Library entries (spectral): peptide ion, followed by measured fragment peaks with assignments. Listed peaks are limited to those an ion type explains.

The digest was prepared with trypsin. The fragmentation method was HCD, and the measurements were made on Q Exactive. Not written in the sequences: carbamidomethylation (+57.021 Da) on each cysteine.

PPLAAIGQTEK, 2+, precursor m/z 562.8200
84.045  24% E-H2O immonium
84.081  54% K-NH3 immonium
86.097  86% L/I immonium
102.055  34% E immonium
129.102  97% y1-H2O
130.086  40% y1-NH3
147.113  71% y1
157.133  15% int LA-CO
167.118  17% a2
183.149  100% int PL-CO
185.128  19% int LA
195.113  22% b2
211.144  62% int PL
256.166  8% int LAA
258.145  18% y2-H2O
276.155  17% y2
282.181  28% int PLA
308.197  21% b3
353.218  25% int PLAA
377.203  21% y3
379.234  28% b4
450.271  25% b5
466.304  7% int PLAAI
514.293  48% y10++
553.815  8% precursor-H2O++
554.315  9% precursor-H2O++ isotope
675.367  28% y6
746.404  33% y7
748.436  9% b8
817.441  85% y8
831.472  9% b9-H2O
930.526  38% y9
978.528  8% b10
1027.578  47% y10
Reliability: 0.99

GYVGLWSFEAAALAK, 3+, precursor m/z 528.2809
120.081  100% F immonium
129.102  26% y1-H2O
130.086  12% y1-NH3
136.076  76% Y immonium
143.118  12% int GL-CO
147.113  22% y1
157.097  5% int VG
157.133  8% int AL-CO
159.091  57% W immonium
171.113  5% int GL
185.128  7% int AL
193.097  72% a2
200.139  7% y2-H2O
201.123  7% y2-NH3
207.113  15% int SF-CO
214.118  11% int AAA
218.150  23% y2
221.092  29% b2
235.107  7% int SF
249.123  8% int FE-CO
277.118  5% int FE
320.161  5% b3
327.202  10% int AAAL
331.234  14% y3
343.161  7% int EAAA
377.181  5% b4
402.271  16% y4
462.272  6% a5
473.308  15% y5
490.262  4% b5
544.345  31% y6
655.374  5% y7-H2O
673.388  27% y7
820.454  13% y8
907.487  17% y9
1093.566  6% y10
Reliability: 0.99

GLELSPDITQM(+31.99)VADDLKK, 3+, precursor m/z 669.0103
143.118  100% a2
147.113  15% y1
171.113  58% b2
185.092  10% int SP
187.144  7% int IT-CO
197.129  8% int IT-H2O
201.123  15% int LS
213.087  38% int PD
215.139  20% int IT
225.123  6% int LE-H2O
229.118  6% int DI
242.186  7% int LK
243.134  11% int LE
275.208  10% y2
298.176  5% int LSP
300.119  23% int SPD
300.155  27% b3
326.171  13% int PDI
388.292  11% y3
413.203  6% int LSPD
503.319  10% y4
618.346  7% y5
689.383  17% y6
753.379  38% y13++
788.451  9% y7
796.895  17% y14++
951.482  15% y8
1062.517  9% y9-NH3
1079.542  12% y9
1180.588  35% y10
1293.674  8% y11
1408.703  6% y12
1505.751  7% y13
Reliability: 0.90

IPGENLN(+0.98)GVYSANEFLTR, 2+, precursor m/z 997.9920
155.081  22% int PG
175.119  25% y1
183.149  22% a2
187.071  5% int GE
200.139  6% int NL-CO
211.144  17% b2
215.139  5% int LT
228.134  7% int NL
244.092  8% int EN
268.165  9% b3
276.166  14% y2
284.123  53% int PGE
301.113  11% int GEN
369.213  7% a4
389.250  11% y3
397.207  15% b4
398.166  51% int PGEN
483.255  26% a5
494.223  26% b5-NH3
511.250  48% b5
536.318  27% y4
596.339  15% a6
624.335  8% b6
626.276  44% int PGENLN(+0.98)
665.359  9% y5
739.361  19% b7
779.406  14% y6
850.440  22% y7
867.459  5% a9
895.452  8% b9
932.445  6% y17-H2O++
932.944  19% y17-NH3++
937.472  50% y8
941.451  49% y17++
941.952  95% y17++ isotope
989.484  9% precursor-NH3++
1083.515  6% y9-NH3
1100.535  100% y9
1199.605  18% y10
1256.625  100% y11
1371.652  84% y12
1372.656  85% y12 isotope
1484.734  24% y13
1485.739  31% y13 isotope
1598.778  21% y14
1599.780  29% y14 isotope
1784.841  21% y16
1785.847  42% y16 isotope
Reliability: 0.99